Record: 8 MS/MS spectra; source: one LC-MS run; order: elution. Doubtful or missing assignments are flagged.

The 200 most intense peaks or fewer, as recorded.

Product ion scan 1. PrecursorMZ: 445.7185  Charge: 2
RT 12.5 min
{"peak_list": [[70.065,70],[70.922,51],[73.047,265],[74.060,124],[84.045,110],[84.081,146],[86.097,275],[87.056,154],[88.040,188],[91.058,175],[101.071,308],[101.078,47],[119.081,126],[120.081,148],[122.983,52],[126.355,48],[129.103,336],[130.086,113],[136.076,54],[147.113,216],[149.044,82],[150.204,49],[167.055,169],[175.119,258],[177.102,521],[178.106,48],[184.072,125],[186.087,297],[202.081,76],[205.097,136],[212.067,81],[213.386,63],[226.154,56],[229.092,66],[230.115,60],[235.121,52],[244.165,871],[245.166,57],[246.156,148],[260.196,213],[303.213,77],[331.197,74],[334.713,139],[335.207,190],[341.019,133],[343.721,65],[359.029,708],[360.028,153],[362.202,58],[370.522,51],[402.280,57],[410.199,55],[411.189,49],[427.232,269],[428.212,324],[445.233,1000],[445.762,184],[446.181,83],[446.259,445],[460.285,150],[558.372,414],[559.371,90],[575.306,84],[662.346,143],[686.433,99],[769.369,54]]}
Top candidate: NNSDTLAR
Probability: 85%
Also possible: nothing close
Molecular formula: C34H59N13O15
Share of listed intensity explained: 14%
Cleavages seen: 5 of 7
Interpreted peaks:
L/I immonium: 86.097
y1: 175.119
D immonium: 88.040
a1: 87.056
y4: 460.285
y2: 246.156
y6: 662.346
T immonium: 74.060
y5: 575.306
b2-NH3: 212.067
b2: 229.092

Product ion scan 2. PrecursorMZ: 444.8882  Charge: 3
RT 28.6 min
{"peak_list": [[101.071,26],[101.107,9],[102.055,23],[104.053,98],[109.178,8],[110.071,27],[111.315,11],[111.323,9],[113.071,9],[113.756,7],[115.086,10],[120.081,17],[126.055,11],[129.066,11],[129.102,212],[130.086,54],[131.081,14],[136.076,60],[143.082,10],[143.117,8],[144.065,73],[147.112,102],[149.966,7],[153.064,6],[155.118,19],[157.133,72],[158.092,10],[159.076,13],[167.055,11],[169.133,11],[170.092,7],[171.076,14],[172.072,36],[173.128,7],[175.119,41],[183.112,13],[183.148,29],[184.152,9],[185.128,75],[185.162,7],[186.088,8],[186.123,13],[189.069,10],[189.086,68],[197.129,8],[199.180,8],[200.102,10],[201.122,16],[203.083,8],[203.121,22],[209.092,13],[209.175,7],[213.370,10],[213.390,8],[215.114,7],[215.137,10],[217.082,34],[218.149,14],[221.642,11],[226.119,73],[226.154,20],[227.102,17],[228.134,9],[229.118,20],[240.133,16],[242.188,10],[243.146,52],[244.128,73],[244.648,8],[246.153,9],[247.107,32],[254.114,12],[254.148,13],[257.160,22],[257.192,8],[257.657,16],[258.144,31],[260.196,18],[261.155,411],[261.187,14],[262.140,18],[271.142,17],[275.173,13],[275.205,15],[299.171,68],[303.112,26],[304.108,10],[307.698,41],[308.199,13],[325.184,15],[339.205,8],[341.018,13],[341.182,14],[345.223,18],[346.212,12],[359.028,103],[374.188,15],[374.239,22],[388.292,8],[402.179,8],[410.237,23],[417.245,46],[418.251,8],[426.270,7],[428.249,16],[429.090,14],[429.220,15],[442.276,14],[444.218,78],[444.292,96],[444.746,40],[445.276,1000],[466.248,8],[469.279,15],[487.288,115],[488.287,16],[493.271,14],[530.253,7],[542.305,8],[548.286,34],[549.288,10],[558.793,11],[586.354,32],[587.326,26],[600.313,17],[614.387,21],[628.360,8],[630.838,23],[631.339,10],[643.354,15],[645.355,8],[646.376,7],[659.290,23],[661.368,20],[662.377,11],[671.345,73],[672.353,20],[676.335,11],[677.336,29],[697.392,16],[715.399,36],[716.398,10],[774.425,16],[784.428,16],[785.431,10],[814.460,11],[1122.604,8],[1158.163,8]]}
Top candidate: DTMGNVEVPKDK
Probability: 98%
Also possible: nothing close
Molecular formula: C55H93N15O21S
Share of listed intensity explained: 21%
Cleavages seen: 8 of 11
Source protein: Fumarate hydratase class II (fumC, A0ABY0UHR4)
Residues: 8-19
Interpreted peaks:
y1-H2O: 129.102
y4: 487.288
y1: 147.112
M immonium: 104.053
y2-H2O: 244.128
a2: 189.086
y1-NH3: 130.086
y6: 715.399
b2: 217.082
y5: 586.354
internal-MGN: 303.112
E immonium: 102.055
y2: 262.140
internal-GNV: 271.142
y11-H2O 2+: 600.313
y4 isotope: 488.287
y6-H2O: 697.392
y4-H2O: 469.279
y9 2+: 493.271
internal-PKD: 341.182
y10 2+: 558.793
y7: 814.460
y6 isotope: 716.398
K immonium: 101.107
internal-MGNV: 402.179
Looks chimeric with: ASNRLEIMAAQK [z=3] - b2 159.076, y2 275.173, y4 417.245, b4 429.220, b5 542.305, y5 548.286, y6 661.368, b6 671.345, b7 784.428

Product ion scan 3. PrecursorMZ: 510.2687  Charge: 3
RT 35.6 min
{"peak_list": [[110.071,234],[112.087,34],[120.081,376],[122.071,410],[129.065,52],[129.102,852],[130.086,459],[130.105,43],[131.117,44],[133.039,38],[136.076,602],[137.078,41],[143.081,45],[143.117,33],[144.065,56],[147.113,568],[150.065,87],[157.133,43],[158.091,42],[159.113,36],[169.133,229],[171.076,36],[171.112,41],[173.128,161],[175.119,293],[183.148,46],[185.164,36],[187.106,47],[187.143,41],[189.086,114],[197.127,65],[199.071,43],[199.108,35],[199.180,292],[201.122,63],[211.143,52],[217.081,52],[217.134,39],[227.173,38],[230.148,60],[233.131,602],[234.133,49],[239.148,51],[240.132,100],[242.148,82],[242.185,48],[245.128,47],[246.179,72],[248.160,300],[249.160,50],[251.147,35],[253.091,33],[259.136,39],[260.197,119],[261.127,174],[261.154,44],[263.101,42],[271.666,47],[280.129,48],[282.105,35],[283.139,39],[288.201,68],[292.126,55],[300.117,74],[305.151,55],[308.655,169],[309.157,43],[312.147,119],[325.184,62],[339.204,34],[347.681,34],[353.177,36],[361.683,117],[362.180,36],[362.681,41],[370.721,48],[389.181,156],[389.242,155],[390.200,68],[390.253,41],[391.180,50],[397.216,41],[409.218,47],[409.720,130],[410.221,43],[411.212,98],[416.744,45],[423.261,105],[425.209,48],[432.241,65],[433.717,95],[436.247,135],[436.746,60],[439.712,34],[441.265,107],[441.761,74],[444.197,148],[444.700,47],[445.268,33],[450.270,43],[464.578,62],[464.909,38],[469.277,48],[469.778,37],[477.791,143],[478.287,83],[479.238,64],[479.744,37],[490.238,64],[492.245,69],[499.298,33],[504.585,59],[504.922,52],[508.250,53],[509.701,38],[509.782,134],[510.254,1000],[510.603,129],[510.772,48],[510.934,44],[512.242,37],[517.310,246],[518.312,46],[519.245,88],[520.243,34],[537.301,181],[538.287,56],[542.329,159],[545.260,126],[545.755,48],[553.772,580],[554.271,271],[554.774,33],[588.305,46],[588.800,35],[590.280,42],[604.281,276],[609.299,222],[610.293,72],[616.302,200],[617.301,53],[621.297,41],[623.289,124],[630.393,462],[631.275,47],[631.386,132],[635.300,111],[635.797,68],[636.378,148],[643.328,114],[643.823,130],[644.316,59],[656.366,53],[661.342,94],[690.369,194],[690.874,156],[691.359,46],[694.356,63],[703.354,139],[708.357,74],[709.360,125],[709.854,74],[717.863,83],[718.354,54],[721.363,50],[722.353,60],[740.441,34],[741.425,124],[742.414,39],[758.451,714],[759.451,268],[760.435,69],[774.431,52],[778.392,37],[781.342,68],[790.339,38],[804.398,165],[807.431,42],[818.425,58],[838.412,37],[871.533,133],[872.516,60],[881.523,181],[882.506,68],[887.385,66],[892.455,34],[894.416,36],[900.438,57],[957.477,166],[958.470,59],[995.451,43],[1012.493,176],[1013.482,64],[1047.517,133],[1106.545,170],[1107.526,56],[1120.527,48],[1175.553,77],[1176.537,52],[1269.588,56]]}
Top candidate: DDRVHVVVPSYSR
Probability: 40%
Also possible: nothing close
Interpreted peaks:
Y immonium: 136.076
y1: 175.119
H immonium: 110.071
y5: 609.299
y6-H2O: 690.369
b7-NH3: 804.398
b5: 623.289
b5 2+: 312.147
b6 2+: 361.683
b7 2+: 411.212
y6: 708.357
a6: 694.356
b6: 722.353
prec-NH3 3+: 504.585
y5 2+: 305.151
prec-NH3 3+ isotope: 504.922
y3: 425.209
y2-NH3: 245.128
y1-NH3: 158.091
y7: 807.431
Y immonium isotope: 137.078
y4: 512.242
R-NH3 immonium: 112.087

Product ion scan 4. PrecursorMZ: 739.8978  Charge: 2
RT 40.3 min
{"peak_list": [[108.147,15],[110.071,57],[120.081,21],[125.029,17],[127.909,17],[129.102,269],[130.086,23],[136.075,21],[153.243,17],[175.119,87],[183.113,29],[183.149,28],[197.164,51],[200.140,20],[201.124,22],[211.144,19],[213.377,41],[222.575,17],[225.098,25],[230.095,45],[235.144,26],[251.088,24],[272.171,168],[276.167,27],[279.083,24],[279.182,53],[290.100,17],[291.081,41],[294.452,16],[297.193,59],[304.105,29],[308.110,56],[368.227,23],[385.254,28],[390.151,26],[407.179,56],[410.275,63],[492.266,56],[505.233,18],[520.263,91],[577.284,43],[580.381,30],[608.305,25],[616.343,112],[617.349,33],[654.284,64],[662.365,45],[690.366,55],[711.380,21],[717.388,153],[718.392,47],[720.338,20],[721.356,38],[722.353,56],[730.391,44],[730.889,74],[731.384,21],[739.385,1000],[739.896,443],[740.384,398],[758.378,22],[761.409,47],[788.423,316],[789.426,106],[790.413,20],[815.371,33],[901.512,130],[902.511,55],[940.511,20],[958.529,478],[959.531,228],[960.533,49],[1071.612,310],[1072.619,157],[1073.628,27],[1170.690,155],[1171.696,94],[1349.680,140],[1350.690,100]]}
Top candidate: no confident match

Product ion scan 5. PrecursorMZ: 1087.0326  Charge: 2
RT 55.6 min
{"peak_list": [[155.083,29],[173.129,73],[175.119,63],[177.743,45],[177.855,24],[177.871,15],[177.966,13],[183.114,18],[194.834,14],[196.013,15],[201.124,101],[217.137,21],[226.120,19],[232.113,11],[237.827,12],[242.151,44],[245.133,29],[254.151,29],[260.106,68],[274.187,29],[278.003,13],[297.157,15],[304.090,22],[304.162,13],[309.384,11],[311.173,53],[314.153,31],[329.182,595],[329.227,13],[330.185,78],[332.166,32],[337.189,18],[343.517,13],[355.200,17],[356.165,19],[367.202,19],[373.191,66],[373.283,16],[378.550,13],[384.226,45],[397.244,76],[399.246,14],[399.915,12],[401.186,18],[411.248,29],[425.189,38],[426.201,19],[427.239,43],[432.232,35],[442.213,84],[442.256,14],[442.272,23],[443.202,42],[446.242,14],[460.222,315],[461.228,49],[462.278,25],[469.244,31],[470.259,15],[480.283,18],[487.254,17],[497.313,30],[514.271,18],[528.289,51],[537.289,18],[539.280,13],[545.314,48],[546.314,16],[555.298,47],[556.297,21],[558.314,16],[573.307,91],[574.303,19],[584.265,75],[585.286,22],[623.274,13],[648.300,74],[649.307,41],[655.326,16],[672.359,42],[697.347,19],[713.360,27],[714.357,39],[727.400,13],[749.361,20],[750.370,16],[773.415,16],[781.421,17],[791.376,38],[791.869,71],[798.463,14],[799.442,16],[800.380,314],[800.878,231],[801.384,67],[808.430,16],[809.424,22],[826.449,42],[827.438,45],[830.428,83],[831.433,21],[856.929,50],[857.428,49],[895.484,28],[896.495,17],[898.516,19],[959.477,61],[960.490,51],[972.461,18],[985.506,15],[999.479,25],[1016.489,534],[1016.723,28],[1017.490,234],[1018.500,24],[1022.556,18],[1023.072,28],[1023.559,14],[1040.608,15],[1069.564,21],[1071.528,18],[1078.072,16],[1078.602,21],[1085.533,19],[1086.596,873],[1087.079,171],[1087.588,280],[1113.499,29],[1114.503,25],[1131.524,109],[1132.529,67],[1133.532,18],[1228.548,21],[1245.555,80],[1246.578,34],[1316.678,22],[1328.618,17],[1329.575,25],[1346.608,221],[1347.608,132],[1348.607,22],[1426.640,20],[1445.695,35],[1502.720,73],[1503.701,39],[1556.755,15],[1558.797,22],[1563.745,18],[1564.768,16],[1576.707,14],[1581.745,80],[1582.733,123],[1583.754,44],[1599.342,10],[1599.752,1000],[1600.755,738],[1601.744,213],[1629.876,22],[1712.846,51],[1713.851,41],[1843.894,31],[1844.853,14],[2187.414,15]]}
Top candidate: unknown

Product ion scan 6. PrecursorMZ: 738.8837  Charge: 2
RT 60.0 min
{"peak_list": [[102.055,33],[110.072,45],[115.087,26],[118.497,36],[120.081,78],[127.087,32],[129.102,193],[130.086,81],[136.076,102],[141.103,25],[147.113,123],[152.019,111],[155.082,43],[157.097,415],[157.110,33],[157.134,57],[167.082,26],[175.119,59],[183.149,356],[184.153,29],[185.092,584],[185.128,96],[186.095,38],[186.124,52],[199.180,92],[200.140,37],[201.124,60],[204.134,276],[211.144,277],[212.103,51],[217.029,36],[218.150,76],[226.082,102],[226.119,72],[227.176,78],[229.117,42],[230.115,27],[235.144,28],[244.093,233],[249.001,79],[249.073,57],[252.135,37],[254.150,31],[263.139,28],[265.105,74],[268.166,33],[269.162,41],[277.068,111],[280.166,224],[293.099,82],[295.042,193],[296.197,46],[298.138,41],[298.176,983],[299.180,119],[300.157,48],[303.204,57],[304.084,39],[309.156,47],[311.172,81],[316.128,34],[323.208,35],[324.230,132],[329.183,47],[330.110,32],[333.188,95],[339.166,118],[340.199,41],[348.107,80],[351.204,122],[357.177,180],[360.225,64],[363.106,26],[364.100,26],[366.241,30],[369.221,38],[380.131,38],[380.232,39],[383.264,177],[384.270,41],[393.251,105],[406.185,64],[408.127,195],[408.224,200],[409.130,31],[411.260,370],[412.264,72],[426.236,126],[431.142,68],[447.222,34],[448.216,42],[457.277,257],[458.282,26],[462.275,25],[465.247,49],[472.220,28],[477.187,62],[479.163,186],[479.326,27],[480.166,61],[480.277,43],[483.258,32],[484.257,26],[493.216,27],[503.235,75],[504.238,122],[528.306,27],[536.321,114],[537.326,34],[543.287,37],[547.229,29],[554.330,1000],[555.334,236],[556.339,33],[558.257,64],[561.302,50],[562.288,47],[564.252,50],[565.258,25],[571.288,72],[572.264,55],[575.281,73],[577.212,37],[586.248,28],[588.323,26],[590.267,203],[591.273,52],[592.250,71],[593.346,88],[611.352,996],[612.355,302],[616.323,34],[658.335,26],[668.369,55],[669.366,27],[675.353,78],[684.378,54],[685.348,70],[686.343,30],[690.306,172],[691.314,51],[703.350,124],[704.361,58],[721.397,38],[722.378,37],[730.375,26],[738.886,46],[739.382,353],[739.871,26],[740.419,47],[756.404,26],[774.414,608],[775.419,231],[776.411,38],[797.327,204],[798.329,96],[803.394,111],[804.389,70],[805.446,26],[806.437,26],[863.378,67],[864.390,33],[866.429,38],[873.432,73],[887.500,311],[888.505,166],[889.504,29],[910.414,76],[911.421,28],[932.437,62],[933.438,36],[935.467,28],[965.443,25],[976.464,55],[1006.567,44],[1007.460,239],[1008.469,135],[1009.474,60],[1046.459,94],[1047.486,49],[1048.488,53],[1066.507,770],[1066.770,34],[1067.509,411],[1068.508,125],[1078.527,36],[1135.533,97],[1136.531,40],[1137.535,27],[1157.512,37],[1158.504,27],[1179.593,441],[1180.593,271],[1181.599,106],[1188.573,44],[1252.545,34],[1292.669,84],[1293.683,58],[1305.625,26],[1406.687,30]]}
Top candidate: not identified

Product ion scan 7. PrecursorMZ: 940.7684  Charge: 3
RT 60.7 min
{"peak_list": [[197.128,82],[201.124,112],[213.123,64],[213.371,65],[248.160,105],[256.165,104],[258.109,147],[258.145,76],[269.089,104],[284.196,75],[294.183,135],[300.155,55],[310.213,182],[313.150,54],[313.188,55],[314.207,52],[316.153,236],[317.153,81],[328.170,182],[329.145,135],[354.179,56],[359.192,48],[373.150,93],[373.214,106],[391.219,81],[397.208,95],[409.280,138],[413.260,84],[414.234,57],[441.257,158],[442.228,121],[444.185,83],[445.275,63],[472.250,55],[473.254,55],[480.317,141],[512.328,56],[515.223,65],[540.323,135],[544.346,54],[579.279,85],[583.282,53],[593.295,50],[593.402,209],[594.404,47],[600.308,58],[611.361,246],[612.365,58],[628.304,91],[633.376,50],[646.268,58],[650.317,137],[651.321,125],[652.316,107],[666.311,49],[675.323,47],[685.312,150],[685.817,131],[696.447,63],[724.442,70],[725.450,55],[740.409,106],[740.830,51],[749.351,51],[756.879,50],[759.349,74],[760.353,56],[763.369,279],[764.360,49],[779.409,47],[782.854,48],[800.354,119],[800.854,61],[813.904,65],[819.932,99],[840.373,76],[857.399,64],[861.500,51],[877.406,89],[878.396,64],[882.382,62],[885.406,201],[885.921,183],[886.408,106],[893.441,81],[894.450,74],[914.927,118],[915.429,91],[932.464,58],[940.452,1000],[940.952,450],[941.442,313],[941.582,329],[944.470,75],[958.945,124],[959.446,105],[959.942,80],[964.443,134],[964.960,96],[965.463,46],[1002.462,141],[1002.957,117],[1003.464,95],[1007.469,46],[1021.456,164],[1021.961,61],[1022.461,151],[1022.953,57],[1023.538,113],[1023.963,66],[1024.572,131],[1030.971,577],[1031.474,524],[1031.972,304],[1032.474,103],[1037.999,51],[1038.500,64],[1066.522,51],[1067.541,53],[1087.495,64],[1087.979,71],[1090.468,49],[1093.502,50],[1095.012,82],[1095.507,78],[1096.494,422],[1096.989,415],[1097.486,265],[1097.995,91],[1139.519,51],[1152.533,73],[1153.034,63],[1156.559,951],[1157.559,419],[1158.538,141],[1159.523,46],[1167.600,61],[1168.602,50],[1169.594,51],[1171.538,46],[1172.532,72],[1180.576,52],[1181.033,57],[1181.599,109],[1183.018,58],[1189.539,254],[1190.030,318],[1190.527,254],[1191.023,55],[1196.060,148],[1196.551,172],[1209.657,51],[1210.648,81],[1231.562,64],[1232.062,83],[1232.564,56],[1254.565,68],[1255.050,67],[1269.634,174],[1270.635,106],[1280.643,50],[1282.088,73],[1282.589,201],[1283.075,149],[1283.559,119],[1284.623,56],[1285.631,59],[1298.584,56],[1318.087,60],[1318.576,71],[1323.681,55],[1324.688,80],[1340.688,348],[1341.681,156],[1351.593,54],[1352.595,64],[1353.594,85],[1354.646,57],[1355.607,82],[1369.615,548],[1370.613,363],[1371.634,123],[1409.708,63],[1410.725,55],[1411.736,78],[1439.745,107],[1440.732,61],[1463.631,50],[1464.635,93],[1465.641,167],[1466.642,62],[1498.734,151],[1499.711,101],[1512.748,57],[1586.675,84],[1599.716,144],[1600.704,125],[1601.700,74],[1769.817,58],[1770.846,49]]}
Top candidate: SAVTASDNFVSDNPGSVYREDAMFIK
Probability: 75%
Also possible: nothing close
Interpreted peaks:
y23 2+ isotope: 1282.589
y21 2+: 1196.060
y16 2+: 914.927
y16 2+ isotope: 915.429
y22 2+ isotope: 1232.062
y19 2+: 1095.012
y19 2+ isotope: 1095.507
b3: 258.145
y20 2+: 1152.533
y23 2+: 1282.088
y14 2+: 813.904
y18 2+ isotope: 1038.500
y22 2+: 1231.562
y20 2+ isotope: 1153.034
y13: 1512.748
y22 2+ 2nd isotope: 1232.564
y6-NH3 2+: 354.179
y18 2+: 1037.999
y13 2+: 756.879
b4: 359.192
Looks chimeric with: MPVLVALPDGNNDVAVQK [z=2] - b3 328.170, y4 445.275, b5 540.323, y5 544.346, b6 611.361, b7 724.442, y11 1156.559, y12 1269.634, y14 1439.745

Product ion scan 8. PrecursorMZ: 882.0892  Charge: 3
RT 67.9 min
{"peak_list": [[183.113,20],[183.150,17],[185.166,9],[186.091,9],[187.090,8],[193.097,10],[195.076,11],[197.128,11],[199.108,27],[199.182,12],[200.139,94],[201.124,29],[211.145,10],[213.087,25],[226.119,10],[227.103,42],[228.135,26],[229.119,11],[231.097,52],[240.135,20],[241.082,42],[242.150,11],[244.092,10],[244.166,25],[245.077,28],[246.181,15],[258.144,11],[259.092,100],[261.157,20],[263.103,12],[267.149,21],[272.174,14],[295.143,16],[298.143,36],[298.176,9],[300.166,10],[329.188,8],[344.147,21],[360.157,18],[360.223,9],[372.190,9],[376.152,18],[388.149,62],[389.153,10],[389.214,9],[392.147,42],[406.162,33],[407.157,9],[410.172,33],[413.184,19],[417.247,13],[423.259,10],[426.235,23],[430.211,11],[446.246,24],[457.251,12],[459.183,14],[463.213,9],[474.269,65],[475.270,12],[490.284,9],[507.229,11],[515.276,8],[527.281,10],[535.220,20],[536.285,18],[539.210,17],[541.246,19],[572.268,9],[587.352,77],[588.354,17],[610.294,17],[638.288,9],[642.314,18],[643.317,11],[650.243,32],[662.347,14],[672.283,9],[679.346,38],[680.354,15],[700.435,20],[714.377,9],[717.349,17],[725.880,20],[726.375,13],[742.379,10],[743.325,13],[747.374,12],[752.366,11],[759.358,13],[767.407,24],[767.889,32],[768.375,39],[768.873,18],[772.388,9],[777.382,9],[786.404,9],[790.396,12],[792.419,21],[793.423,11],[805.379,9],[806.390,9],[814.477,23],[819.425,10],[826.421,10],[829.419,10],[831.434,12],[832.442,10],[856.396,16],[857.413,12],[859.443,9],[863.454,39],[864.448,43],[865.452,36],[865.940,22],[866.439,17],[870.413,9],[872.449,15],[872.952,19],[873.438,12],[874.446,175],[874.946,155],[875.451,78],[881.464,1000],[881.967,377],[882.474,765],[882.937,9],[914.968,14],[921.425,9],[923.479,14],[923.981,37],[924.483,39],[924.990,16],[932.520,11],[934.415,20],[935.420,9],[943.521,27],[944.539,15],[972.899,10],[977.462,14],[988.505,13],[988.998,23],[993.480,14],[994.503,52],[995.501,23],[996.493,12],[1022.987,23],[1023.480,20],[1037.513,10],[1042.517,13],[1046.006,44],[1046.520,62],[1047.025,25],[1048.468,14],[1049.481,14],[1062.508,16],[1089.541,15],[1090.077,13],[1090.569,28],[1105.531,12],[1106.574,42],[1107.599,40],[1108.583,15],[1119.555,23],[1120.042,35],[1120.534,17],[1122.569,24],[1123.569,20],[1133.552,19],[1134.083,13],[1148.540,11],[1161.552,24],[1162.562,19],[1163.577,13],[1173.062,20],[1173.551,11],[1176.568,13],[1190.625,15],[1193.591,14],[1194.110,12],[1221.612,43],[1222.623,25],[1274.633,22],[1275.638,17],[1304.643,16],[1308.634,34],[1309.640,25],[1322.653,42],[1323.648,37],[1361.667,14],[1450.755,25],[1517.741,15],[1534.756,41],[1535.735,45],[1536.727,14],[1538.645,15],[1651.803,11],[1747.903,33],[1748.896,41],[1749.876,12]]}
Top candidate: unassigned

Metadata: Taxonomy: Maribacter sp. MAR_2009_72. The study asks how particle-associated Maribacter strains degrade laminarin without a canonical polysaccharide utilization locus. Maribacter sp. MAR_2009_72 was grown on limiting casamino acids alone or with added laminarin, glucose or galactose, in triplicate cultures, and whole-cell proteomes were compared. The sample: strain: MAR_2009_72 (DSM 29384); material: cells; medium: HaHa_100V with 0.3 g/L casamino acids; treatment: galactose; dose: 2 g/L; time: harvest at OD600 0.25. Proteins were subjected to digestion with trypsin. Fragmentation by HCD; spectra measured on Q Exactive HF.